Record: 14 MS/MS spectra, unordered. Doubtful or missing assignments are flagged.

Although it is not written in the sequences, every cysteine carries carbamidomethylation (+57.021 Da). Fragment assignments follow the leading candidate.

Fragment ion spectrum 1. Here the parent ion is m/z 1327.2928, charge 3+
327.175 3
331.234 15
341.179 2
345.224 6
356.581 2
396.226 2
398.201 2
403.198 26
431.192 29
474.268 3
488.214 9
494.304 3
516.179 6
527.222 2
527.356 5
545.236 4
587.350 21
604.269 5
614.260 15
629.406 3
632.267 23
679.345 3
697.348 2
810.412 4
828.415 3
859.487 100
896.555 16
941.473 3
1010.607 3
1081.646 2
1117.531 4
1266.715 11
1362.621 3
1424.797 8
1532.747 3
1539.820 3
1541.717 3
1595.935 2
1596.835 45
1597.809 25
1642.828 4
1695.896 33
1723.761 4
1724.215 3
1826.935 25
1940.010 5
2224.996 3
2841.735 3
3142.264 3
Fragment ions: no assignments
Peptide call: none found

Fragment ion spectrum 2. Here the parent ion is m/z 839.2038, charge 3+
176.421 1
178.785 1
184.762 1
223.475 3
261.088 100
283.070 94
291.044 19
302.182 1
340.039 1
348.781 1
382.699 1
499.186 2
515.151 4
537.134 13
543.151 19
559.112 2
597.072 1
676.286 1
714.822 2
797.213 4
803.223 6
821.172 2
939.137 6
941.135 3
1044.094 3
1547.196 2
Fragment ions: no assignments
Peptide call: no reliable match

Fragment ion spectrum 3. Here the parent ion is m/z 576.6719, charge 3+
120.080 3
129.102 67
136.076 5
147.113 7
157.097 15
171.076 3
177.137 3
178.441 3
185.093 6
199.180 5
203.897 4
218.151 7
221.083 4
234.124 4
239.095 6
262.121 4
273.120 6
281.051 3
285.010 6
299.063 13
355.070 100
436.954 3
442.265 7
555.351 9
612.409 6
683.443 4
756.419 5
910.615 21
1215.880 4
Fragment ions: 147.113 [y1] | 218.151 [y2] | 612.409 [y6] | 910.615 [y9] | 185.093 [b2] | 129.102 [y1-H2O] | 157.097 [a2] | 273.120 [internal-SQG] | 136.076 [Y immonium]
Peptide call: PSQGYATIGLKPAILAK
Confidence: probable

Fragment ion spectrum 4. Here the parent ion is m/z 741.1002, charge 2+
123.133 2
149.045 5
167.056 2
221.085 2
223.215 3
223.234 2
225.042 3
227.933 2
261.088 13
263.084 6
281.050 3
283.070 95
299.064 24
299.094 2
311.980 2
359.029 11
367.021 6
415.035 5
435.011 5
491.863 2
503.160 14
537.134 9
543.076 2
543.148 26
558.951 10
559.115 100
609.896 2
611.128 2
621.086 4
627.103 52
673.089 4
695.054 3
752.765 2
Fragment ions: no assignments
Peptide call: no confident match

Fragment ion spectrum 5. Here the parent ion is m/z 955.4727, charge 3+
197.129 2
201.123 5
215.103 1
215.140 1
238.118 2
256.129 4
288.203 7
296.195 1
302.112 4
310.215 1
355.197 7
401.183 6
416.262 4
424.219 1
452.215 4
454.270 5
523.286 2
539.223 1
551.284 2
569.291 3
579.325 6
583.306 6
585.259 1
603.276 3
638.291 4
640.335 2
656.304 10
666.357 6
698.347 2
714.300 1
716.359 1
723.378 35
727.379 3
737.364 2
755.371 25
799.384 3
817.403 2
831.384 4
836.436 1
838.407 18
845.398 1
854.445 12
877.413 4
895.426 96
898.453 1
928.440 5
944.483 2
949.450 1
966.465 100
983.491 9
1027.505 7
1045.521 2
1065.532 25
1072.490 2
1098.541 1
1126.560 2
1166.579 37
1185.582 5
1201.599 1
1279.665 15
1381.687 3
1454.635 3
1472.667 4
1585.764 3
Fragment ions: no assignments
Peptide call: unidentified

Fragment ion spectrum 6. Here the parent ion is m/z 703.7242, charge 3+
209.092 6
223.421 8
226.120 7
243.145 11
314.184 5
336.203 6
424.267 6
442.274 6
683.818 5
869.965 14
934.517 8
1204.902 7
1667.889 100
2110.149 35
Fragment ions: no assignments
Peptide call: no reliable match

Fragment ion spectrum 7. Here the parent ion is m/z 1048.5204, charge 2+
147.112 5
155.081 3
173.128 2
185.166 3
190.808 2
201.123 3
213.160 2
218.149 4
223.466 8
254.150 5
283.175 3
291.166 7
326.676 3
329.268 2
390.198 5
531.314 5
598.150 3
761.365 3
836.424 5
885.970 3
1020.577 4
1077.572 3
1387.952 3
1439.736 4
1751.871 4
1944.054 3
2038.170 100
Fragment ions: 147.112 [y1] | 291.166 [y3] | 836.424 [y8] | 1077.572 [y10]
Peptide call: GASISGNAFDVLQSIDMVGSK
Confidence: uncertain

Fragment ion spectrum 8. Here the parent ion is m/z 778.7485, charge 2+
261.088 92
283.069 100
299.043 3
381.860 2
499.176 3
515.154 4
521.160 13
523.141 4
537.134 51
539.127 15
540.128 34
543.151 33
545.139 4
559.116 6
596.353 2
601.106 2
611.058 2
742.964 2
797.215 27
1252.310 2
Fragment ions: no assignments
Peptide call: no peptide assigned

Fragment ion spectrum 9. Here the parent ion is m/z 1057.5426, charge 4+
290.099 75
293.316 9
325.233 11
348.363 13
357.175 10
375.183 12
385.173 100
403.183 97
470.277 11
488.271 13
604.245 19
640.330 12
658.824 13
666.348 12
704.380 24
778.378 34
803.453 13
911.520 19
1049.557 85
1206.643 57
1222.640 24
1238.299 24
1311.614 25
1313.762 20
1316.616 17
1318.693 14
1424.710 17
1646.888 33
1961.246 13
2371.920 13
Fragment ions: 778.378 [y7] | 1424.710 [y13] | 290.099 [b3] | 403.183 [b4] | 385.173 [b4-H2O] | 1222.640 [b13-NH3]
Peptide call: SDSLIGSVIGRPGTLPKDVEDVTVETHLFDTAVGTQDMVK
Confidence: uncertain

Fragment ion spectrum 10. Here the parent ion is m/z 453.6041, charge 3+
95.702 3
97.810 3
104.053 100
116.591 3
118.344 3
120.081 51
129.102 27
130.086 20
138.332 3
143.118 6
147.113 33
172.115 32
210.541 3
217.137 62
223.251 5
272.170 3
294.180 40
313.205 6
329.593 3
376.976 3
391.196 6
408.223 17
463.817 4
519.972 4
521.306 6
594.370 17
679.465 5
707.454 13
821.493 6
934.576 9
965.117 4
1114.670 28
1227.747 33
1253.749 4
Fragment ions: no assignments
Peptide call: no reliable match

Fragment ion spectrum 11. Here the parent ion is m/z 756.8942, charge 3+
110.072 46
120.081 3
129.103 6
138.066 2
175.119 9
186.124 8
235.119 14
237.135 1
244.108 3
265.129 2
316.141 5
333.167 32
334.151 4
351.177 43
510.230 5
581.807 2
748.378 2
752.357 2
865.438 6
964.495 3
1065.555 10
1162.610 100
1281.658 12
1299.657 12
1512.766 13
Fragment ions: no assignments
Peptide call: unknown

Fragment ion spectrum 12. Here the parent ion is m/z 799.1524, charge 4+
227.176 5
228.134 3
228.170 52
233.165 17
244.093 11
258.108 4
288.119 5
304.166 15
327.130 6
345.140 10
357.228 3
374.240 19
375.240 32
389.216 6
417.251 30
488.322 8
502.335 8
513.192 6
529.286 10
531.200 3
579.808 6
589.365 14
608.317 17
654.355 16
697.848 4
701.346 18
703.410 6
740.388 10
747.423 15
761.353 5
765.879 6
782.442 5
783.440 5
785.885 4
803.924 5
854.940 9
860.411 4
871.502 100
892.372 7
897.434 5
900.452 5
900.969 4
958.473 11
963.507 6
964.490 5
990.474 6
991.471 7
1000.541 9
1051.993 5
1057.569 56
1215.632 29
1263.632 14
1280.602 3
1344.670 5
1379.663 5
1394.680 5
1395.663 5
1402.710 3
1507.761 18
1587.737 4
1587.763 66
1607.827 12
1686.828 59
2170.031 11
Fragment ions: no assignments
Peptide call: no peptide assigned

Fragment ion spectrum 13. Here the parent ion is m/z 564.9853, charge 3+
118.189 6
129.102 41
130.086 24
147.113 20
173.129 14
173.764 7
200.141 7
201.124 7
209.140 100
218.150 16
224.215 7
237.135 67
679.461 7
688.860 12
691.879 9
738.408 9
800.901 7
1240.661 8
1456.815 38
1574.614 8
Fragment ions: 147.113 [y1] | 218.150 [y2] | 1456.815 [y13] | 237.135 [b2] | 738.408 [b13^2+] | 129.102 [y1-H2O] | 130.086 [y1-NH3] | 200.141 [y2-H2O] | 201.124 [y2-NH3] | 209.140 [a2]
Peptide call: HVTVEEQLRGNLVAK
Confidence: probable

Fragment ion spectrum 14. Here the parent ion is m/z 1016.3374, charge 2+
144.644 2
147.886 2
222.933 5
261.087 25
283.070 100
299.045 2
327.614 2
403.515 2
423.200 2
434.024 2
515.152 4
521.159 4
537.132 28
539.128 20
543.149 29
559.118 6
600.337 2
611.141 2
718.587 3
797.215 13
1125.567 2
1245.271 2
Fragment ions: no assignments
Peptide call: none found

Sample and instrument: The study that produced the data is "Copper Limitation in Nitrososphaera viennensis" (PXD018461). Derived from Nitrososphaera viennensis EN76. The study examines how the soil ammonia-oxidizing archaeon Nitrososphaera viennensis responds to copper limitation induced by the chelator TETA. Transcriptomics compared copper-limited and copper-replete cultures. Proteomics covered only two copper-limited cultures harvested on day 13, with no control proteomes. Protease: trypsin. The instrument used was Q Exactive Plus. The software merged each recognised isotope cluster into one peak at charge 1.